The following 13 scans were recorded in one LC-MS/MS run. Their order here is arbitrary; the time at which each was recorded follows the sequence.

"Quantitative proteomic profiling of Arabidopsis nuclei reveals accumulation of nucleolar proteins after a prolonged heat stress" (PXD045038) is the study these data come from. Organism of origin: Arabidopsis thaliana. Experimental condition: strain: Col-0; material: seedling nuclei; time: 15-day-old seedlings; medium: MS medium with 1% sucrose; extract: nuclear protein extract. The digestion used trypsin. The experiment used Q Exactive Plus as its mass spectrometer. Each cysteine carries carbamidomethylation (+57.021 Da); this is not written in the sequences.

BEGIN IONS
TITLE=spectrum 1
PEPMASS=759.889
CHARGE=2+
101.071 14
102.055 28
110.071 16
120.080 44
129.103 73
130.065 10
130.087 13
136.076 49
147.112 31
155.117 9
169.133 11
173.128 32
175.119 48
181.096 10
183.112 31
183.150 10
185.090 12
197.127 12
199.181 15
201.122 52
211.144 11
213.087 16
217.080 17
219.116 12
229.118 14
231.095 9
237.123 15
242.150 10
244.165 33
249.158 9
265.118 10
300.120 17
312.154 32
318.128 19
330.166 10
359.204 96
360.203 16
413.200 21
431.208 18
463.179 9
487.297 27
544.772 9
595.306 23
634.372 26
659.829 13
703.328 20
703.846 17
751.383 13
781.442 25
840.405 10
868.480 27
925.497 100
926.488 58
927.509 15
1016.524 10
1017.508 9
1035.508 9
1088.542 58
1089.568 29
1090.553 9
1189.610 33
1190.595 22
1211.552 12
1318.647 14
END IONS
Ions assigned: y1 at 175.12; y3 at 359.20; y4 at 487.30; y5 at 634.37; y6 at 781.44; y7 at 868.48; y8 at 925.50; y9 at 1088.54; y9 2+ at 544.77; y10 at 1189.61; y10 2+ at 595.31; y11 at 1318.65; y11 2+ at 659.83; y12 2+ at 703.33; b2 at 201.12; b3 at 330.17; b4 at 431.21; b2-H2O at 183.11; b3-H2O at 312.15; b4-H2O at 413.20; a2 at 173.13; precursor-NH3 2+ at 751.38; int SE at 217.08; int TY-CO at 237.12; int TY at 265.12; int SET-H2O at 300.12; int SET at 318.13; Imm-E at 102.06; Imm-F at 120.08; Imm-Y at 136.08
Peptide matches:
#1 LSETYGSFFKPSR (0.99)
RT (min): 29.4

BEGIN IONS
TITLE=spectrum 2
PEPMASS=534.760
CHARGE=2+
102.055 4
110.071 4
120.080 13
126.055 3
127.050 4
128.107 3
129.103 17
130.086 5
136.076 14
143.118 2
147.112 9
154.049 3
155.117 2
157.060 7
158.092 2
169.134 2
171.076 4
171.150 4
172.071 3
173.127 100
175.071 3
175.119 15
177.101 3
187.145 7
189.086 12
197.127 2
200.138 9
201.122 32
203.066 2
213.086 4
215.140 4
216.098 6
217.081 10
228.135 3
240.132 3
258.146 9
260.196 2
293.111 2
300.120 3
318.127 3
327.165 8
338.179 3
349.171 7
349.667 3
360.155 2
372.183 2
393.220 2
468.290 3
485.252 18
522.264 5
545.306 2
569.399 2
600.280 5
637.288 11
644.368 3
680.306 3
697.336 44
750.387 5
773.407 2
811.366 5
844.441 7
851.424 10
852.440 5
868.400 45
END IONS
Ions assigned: y1 at 175.12; y2 at 338.18; y3 at 485.25; y4 at 600.28; y5 at 697.34; y5 2+ at 349.17; y6 at 811.37; y7 at 868.40; b2 at 201.12; b3 at 258.15; b4 at 372.18; y1-NH3 at 158.09; y5-NH3 at 680.31; b3-H2O at 240.13; a2 at 173.13; int GN at 172.07; int PD at 213.09; int PDF at 360.16; Imm-F at 120.08; Imm-Y at 136.08
Peptide matches:
#1 SLGNPDFYR (0.99)
RT (min): 24.0

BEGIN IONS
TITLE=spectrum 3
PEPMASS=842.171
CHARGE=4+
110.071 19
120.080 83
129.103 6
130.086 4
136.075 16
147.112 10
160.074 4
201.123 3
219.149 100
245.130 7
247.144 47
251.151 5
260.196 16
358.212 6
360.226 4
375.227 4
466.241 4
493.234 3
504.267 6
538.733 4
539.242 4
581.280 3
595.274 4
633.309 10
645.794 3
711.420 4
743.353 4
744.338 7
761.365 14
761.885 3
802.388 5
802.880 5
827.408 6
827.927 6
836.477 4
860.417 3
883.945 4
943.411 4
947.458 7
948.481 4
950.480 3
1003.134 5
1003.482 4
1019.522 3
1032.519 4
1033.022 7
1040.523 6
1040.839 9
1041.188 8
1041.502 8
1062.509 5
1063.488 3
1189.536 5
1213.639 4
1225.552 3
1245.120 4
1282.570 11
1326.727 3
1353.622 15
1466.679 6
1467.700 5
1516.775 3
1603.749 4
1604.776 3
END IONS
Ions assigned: y1 at 147.11; y2 at 260.20; y3 at 375.23; y4 at 504.27; y5 at 633.31; y6 at 761.37; y8 at 947.46; y9 at 1062.51; y10 at 1225.55; y11 at 1282.57; y12 at 1353.62; y13 at 1466.68; y14 at 1603.75; y14 2+ at 802.39; y18 2+ at 1032.52; y28 3+ at 1040.52; b2 at 247.14; b3 at 360.23; b10 2+ at 538.73; b11 at 1189.54; b11 2+ at 595.27; b17 2+ at 950.48; y1-H2O at 129.10; y1-NH3 at 130.09; y6-H2O at 743.35; y6-NH3 at 744.34; a2 at 219.15; int LS at 201.12; int LH at 251.15; Imm-H at 110.07; Imm-F at 120.08; Imm-Y at 136.08; y18 2+ iso1 at 1033.02
Peptide matches:
#1 FVLSAGHGCM[Oxidation]LLYALLHLAGYDSVQEEDLK (0.99)
RT (min): 73.6

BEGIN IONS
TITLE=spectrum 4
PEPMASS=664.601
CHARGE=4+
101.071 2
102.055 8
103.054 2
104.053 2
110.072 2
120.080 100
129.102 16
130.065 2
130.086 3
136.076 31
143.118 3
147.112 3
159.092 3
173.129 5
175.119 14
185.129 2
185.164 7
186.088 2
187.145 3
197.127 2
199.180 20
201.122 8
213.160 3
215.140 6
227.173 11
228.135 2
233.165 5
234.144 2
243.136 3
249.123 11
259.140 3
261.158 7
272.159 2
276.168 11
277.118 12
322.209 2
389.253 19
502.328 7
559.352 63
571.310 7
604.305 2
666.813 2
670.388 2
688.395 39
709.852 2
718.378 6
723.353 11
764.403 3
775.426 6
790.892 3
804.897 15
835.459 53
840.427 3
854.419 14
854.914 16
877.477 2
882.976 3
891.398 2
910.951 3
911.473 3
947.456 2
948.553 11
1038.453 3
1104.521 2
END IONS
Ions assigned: y1 at 175.12; y2 at 276.17; y3 at 389.25; y4 at 502.33; y5 at 559.35; y6 at 688.40; y7 at 835.46; y8 at 948.55; b5 at 571.31; b6 at 718.38; b9 at 947.46; b12 2+ at 666.81; b13 2+ at 723.35; b14 2+ at 804.90; b15 2+ at 854.42; b16 2+ at 910.95; y2-NH3 at 259.14; y6-H2O at 670.39; int VI-CO at 185.16; int IT-CO at 187.15; int IT-H2O at 197.13; int LI-CO at 199.18; int VI at 213.16; int IT at 215.14; int LI at 227.17; int IF-CO at 233.17; int EI at 243.14; int FE-CO at 249.12; int IF at 261.16; int FE at 277.12; Imm-E at 102.06; Imm-F at 120.08; Imm-Y at 136.08; b15 2+ iso1 at 854.91
Peptide matches:
#1 KAEEIFGGDNRDLYVIFEGLITR (0.99)
RT (min): 66.4

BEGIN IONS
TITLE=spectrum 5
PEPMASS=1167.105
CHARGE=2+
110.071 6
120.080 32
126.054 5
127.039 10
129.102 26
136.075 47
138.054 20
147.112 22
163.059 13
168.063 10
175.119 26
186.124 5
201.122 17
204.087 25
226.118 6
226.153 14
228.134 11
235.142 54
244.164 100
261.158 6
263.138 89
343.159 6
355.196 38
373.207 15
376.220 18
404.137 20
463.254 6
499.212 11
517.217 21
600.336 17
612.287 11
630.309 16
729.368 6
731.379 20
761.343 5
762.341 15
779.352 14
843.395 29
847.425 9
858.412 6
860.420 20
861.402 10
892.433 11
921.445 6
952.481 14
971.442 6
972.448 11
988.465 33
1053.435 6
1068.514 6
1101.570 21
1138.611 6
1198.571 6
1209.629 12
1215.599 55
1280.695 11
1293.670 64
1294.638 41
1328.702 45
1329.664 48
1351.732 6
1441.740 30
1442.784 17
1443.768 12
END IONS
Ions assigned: y1 at 147.11; y2 at 244.16; y3 at 373.21; y5 at 600.34; y6 at 731.38; y7 at 860.42; y8 at 988.47; y9 at 1101.57; y10 at 1215.60; y11 at 1328.70; b2 at 263.14; b3 at 376.22; b4 at 463.25; b7 at 779.35; b8 at 892.43; y1-H2O at 129.10; y2-H2O at 226.15; y3-H2O at 355.20; y7-NH3 at 843.40; y8-NH3 at 971.44; y10-NH3 at 1198.57; b7-H2O at 761.34; b7-NH3 at 762.34; a2 at 235.14; int LS at 201.12; int LN at 228.13; int NDL at 343.16; int SSND at 404.14; Imm-Y at 136.08
Peptide matches:
#1 VYLSSNDLLLNLQEMNLEPK (0.99)
RT (min): 63.7

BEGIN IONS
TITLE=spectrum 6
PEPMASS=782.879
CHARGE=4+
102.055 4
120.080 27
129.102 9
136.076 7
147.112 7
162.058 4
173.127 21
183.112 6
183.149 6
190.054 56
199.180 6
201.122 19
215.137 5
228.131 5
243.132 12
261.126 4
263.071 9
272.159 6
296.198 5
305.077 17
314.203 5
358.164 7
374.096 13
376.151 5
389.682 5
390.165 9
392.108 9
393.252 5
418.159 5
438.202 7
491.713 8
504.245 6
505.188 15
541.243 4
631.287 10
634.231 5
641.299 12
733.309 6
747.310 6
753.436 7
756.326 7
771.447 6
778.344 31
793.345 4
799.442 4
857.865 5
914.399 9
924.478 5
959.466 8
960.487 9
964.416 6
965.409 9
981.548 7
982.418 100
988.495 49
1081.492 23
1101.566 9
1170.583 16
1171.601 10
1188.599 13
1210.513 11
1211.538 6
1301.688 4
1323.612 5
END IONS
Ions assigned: y1 at 147.11; y4 at 504.25; y5 at 641.30; y6 at 756.33; y8 at 982.42; y8 2+ at 491.71; y9 at 1081.49; y9 2+ at 541.24; y10 at 1210.51; y11 at 1323.61; y13 2+ at 793.35; y14 2+ at 857.87; y15 2+ at 914.40; b1 at 190.05; b2 at 305.08; b3 at 418.16; b5 at 631.29; b6 at 778.34; b6 2+ at 389.68; b7 2+ at 438.20; b8 at 988.50; b9 at 1101.57; b10 at 1188.60; b11 at 1301.69; y1-H2O at 129.10; y8-H2O at 964.42; y8-NH3 at 965.41; b10-H2O at 1170.58; b10-NH3 at 1171.60; a1 at 162.06; a3 at 390.17; int IS-CO at 173.13; int IS-H2O at 183.11; int IS at 201.12; int LE-CO at 215.14; int LE at 243.13; int M[Oxidation]L at 261.13; int DM[Oxidation] at 263.07; int DM[Oxidation]L at 376.15; int EDM[Oxidation] at 392.11; Imm-E at 102.06; Imm-F at 120.08
Peptide matches:
#1 [Acetyl]-M[Oxidation]DLGRFPIISILEDM[Oxidation]LEVPEDHNNEK (0.99)
RT (min): 76.0

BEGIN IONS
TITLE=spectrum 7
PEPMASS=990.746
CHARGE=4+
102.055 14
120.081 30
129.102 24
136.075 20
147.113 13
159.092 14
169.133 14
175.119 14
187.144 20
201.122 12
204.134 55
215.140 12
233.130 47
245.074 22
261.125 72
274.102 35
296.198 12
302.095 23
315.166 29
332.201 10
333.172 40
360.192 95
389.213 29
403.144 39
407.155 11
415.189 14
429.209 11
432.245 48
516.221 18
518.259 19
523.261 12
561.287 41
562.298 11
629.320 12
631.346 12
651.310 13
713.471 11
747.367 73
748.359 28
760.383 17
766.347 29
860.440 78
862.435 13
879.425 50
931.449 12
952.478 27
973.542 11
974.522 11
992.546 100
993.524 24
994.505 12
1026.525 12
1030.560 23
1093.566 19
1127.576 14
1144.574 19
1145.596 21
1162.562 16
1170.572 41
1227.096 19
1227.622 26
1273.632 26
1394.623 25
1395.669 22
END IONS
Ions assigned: y1 at 147.11; y2 at 204.13; y3 at 333.17; y4 at 432.25; y5 at 561.29; y6 at 747.37; y7 at 860.44; y8 at 973.54; y9 at 1030.56; y11 at 1273.63; y16 2+ at 952.48; y20 2+ at 1170.57; y21 2+ at 1227.10; b2 at 261.13; b3 at 360.19; b4 at 523.26; b5 at 651.31; b6 at 766.35; b7 at 879.43; b9 at 1093.57; y1-H2O at 129.10; y3-H2O at 315.17; y10-NH3 at 1127.58; b3-CH4SO at 296.20; a2 at 233.13; a3 at 332.20; int LT-CO at 187.14; int LS at 201.12; int LT at 215.14; int DE at 245.07; int TGD at 274.10; int GDE at 302.10; int TGDE at 403.14; int YQD at 407.16; int LWE at 429.21; int PYKE at 518.26; int PYKEI at 631.35; int PYKEIE at 760.38; Imm-E at 102.06; Imm-F at 120.08; Imm-Y at 136.08; Imm-W at 159.09
Peptide matches:
#1 M[Oxidation]LVYQDLLTGDELLSDSFPYKEIENGILWEVEGK (0.99)
RT (min): 81.1

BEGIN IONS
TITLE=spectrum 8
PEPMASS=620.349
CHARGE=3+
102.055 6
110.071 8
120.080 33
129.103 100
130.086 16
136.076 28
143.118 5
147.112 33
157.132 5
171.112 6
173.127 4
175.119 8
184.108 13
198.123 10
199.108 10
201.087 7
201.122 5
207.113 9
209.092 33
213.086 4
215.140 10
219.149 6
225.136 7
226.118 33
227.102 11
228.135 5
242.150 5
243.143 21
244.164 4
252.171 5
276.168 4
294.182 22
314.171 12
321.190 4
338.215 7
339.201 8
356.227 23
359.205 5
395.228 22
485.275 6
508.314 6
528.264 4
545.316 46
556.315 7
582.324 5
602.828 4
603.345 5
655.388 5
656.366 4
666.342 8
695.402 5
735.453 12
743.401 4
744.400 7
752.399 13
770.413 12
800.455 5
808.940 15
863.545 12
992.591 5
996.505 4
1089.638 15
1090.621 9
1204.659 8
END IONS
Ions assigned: y1 at 147.11; y2 at 294.18; y3 at 395.23; y4 at 508.31; y6 at 735.45; y7 at 863.55; y8 at 992.59; y9 at 1089.64; y9 2+ at 545.32; y10 at 1204.66; y10 2+ at 602.83; y13 2+ at 752.40; y14 2+ at 808.94; b2 at 243.14; b3 at 356.23; b4 at 485.28; b5 at 556.32; b6 at 655.39; b7 at 770.41; b9 at 996.51; y1-H2O at 129.10; y1-NH3 at 130.09; y13-H2O 2+ at 743.40; b2-H2O at 225.14; b2-NH3 at 226.12; b3-H2O at 338.22; b3-NH3 at 339.20; int AV-CO at 143.12; int AV at 171.11; int PE-CO at 199.11; int EA at 201.09; int PE-H2O at 209.09; int DP at 213.09; int IT at 215.14; int PE at 227.10; int NL at 228.14; int IEA at 314.17; int PEKNL at 582.32; Imm-E at 102.06; Imm-F at 120.08
Peptide matches:
#1 NKIEAVDPEKNLITFK (0.99)
RT (min): 32.5

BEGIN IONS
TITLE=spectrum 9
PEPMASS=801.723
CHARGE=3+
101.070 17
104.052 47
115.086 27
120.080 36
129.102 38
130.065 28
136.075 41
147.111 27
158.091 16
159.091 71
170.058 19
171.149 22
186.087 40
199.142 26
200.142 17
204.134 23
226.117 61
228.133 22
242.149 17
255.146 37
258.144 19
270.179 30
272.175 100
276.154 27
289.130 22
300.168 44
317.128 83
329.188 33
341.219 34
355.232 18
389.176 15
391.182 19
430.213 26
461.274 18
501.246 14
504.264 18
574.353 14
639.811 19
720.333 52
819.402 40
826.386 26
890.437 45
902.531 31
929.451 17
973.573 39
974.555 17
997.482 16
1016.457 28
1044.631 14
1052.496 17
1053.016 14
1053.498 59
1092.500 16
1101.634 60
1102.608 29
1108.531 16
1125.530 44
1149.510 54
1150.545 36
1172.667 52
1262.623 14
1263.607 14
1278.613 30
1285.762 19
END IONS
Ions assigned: y1 at 147.11; y2 at 276.15; y3 at 391.18; y4 at 504.26; y6 at 720.33; y7 at 819.40; y8 at 890.44; y9 at 1053.50; y11 at 1278.61; y11 2+ at 639.81; y18 2+ at 1052.50; b2 at 300.17; b8 at 997.48; b9 at 1125.53; y1-H2O at 129.10; y2-H2O at 258.14; y2-NH3 2+ at 130.07; a2 at 272.18; int PQY at 389.18; Imm-Q at 101.07; Imm-F at 120.08; Imm-Y at 136.08; Imm-W at 159.09
Peptide matches:
#1 WLIENHGFQPQYAVSELDEK (0.99)
RT (min): 46.2

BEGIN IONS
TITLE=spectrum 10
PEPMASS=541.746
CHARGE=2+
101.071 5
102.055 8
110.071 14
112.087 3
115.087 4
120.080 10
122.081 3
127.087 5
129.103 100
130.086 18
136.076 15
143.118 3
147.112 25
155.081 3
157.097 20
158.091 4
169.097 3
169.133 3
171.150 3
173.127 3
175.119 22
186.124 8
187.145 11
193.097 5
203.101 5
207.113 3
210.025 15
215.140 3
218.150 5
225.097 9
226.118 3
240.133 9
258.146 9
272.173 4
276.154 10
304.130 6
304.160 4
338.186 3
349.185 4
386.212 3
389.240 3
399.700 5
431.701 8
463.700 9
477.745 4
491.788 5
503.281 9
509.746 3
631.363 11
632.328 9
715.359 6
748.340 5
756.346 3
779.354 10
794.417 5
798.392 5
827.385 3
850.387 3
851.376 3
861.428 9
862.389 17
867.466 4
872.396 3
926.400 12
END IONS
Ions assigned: y1 at 147.11; y2 at 276.15; y3 at 389.24; y4 at 503.28; y5 at 632.33; y6 at 779.35; y7 at 926.40; y7 2+ at 463.70; b2 at 157.10; b3 at 304.13; y1-NH3 at 130.09; y2-H2O at 258.15; y6-CH4SO at 715.36; y7-CH4SO at 862.39; y7-CH4SO 2+ at 431.70; b3-CH4SO at 240.13; a2 at 129.10; precursor-CH4SO 2+ at 509.75; Imm-E at 102.06
Peptide matches:
#1 GVM[Oxidation]M[Oxidation]ENIEK (0.99)
RT (min): 12.2

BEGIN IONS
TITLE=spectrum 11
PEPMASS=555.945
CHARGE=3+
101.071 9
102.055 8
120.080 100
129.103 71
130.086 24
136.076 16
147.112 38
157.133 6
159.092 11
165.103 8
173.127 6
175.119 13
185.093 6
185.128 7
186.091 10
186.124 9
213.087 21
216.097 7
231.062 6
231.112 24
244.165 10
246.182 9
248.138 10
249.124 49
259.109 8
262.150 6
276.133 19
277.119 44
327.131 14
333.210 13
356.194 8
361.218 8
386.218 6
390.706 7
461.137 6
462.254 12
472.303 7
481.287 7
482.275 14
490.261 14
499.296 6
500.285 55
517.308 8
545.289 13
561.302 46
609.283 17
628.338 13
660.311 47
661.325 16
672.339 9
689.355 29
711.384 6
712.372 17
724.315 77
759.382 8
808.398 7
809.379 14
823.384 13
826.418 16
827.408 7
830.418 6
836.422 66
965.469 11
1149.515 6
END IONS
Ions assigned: y1 at 147.11; y2 at 246.18; y3 at 333.21; y4 at 462.25; y5 at 609.28; y6 at 724.32; y7 at 823.38; y10 at 1149.52; b2 at 276.13; b4 at 517.31; y1-H2O at 129.10; y1-NH3 at 130.09; y5-CH4SO at 545.29; y7-CH4SO at 759.38; b2-NH3 at 259.11; b3-H2O at 386.22; b4-H2O at 499.30; b4-NH3 at 500.29; b6-H2O at 711.38; b6-NH3 at 712.37; b6-H2O 2+ at 356.19; b7-NH3 at 826.42; a1 at 101.07; a2 at 248.14; int PD-CO at 185.09; int PD at 213.09; int PDN at 327.13; Imm-E at 102.06; Imm-F at 120.08
Peptide matches:
#1 QFKLPDNVDM[Oxidation]ESVK (0.99)
Another precursor seems to contribute: FEFQAEVSR (2+), giving y1 at 175.12; y2 at 262.15; b2 at 277.12; y3 at 361.22; y4 at 490.26; y6 at 689.36; y7 at 836.42; y8 at 965.47
RT (min): 27.1

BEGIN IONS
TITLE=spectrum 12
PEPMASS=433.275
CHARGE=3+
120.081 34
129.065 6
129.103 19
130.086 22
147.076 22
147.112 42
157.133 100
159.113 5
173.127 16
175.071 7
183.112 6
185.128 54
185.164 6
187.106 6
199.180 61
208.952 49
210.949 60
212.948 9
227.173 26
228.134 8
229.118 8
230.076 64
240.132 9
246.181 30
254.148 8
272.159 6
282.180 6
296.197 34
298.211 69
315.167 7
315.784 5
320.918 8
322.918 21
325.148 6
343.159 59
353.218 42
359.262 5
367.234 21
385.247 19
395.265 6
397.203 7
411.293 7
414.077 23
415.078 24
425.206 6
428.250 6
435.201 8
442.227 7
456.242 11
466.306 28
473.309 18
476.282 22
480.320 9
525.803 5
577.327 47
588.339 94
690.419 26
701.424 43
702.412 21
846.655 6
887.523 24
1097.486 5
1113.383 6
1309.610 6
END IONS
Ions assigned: y1 at 147.11; y2 at 246.18; y3 at 359.26; y4 at 473.31; y5 at 588.34; y6 at 701.42; y8 at 887.52; b2 at 185.13; b3 at 298.21; b4 at 411.29; y1-H2O at 129.10; y1-NH3 at 130.09; b5-H2O at 480.32; a2 at 157.13; int IDN at 343.16; int VIDN at 442.23; int IDNL at 456.24
Peptide matches:
#1 AIIISVIDNLVK (0.99)
RT (min): 65.0

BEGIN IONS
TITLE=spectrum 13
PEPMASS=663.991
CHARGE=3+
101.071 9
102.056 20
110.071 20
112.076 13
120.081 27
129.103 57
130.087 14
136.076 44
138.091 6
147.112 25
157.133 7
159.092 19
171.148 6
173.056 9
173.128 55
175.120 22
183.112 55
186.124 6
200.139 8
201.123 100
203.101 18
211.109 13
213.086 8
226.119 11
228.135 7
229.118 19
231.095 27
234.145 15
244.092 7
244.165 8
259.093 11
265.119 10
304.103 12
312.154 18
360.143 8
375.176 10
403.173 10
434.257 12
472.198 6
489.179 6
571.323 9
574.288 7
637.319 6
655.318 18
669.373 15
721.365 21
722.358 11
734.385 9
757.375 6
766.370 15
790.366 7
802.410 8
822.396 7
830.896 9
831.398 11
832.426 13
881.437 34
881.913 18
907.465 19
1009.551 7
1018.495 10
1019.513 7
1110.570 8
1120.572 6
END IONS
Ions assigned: y1 at 147.11; y2 at 234.15; y4 at 434.26; y5 at 571.32; y6 at 734.39; y7 at 881.44; y8 at 1009.55; y12 2+ at 766.37; y13 2+ at 830.90; b2 at 229.12; y1-H2O at 129.10; y1-NH3 at 130.09; y12-H2O 2+ at 757.38; y13-NH3 2+ at 822.40; b2-H2O at 211.11; b3-H2O at 312.15; a1 at 102.06; a2 at 201.12; int TE-CO at 203.10; int TE-H2O at 213.09; int TE at 231.10; int EE at 259.09; int YT at 265.12; int TEE at 360.14; int TEEE at 489.18; Imm-H at 110.07; Imm-F at 120.08; Imm-Y at 136.08; y13 2+ iso1 at 831.40
Peptide matches:
#1 EVTEEEYTKFYHSLSK (0.99)
RT (min): 28.6